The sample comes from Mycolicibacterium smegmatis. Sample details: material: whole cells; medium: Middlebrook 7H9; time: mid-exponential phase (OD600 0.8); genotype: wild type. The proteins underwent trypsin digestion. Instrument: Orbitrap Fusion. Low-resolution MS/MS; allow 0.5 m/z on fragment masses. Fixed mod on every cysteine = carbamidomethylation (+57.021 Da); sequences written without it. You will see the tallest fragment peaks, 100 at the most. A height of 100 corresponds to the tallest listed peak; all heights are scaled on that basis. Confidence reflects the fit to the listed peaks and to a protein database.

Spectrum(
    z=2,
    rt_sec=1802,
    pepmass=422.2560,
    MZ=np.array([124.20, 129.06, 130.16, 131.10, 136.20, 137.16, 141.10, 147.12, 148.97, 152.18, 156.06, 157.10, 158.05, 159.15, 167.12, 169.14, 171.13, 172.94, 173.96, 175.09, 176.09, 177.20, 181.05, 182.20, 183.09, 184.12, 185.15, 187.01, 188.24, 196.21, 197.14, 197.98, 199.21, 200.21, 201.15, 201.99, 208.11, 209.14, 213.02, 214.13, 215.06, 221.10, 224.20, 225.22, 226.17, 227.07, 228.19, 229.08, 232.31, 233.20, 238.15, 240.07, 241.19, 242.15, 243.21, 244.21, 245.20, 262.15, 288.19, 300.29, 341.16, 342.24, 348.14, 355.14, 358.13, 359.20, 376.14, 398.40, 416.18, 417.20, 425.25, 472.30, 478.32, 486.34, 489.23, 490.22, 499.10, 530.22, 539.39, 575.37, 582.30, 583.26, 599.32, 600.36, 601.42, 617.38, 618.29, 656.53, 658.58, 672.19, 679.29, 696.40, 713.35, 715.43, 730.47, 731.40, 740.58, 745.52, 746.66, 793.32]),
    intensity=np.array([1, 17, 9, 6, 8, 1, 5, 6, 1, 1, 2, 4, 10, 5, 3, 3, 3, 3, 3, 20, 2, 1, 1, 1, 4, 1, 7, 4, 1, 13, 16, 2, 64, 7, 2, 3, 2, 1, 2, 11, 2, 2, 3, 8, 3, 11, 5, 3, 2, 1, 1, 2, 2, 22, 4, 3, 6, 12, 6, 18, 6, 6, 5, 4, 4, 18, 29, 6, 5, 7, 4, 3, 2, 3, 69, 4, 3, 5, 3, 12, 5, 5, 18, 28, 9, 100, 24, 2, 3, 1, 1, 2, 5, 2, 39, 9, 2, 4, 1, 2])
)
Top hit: ILQINSR
Posterior probability: 99%
Modifications: none; Formula: C36H66N12O11; Theoretical neutral mass: 842.4974 Da; Precursor error: +0.1 ppm; Intensity explained: 61%; Bonds covered: 6 of 6; Protein: Lysozyme C (LYZ, P00698); Protein's organism: Gallus gallus; Neutral mass: 842.497 Da; Peptide ends: one end was not made by the enzyme; Order not fixed by the main ion series: none
Peak assignments: 157.10 -> y1-H2O, 158.05 -> y1-NH3, 175.09 -> y1, 199.21 -> a2, 227.07 -> b2, 262.15 -> y2, 300.29 -> y5-H2O²⁺, 355.14 -> b3, 358.13 -> y3-H2O, 359.20 -> y3-NH3, 376.14 -> y3, 489.23 -> y4, 490.22 -> y4 isotope, 582.30 -> b5, 599.32 -> y5-H2O, 600.36 -> y5-NH3, 601.42 -> y5-NH3 isotope, 617.38 -> y5, 618.29 -> y5 isotope, 713.35 -> y6-NH3, 730.47 -> y6, 731.40 -> y6 isotope